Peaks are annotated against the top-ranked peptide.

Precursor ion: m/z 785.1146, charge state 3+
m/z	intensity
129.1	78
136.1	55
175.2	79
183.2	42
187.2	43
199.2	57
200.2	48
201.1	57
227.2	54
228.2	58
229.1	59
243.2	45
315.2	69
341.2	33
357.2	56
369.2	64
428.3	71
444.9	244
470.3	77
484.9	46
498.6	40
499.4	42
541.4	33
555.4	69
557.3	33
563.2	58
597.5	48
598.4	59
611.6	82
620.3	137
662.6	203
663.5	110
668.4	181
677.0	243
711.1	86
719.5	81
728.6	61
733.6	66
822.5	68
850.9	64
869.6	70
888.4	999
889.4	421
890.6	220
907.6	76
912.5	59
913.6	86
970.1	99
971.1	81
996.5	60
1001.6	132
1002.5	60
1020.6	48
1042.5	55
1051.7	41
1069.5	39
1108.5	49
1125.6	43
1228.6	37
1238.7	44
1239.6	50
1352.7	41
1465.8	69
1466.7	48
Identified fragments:
  175.2 y1 +R
  187.2 y3++ +VV
  662.6 y6 +AFA
  888.4 y8 +PE
  444.9 y8++
  1001.6 y9 +I
  1228.6 y11 +NL
  228.2 b2 +AR
  341.2 b3 +L
  470.3 b4 +E
  598.4 b5 +K
  996.5 b9
  1125.6 b10 +E
  563.2 b10++
  1239.6 b11 +N
  620.3 b11++
  1352.7 b12 +L
  677.0 b12++
  1465.8 b13 +I
  733.6 b13++
  611.6 b11-H2O++
  663.5 y6 isotope
  889.4 y8 isotope
  1002.5 y9 isotope
  1466.7 b13 isotope
Peptide call: ARLEKGEVLENLIPEAFAVVR [near certain]
PTMs: none
Molecular formula: C106H177N29O31
Intensity explained: 57%
Backbone bonds with an ion: 12 of 20
Order taken from the database: A1-R2, G6-L9, P14-E15, A16-A18

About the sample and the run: Cleavage enzyme: trypsin. Instrument and fragmentation method: Orbitrap Fusion, HCD. Fragment m/z values are accurate only to about 0.5.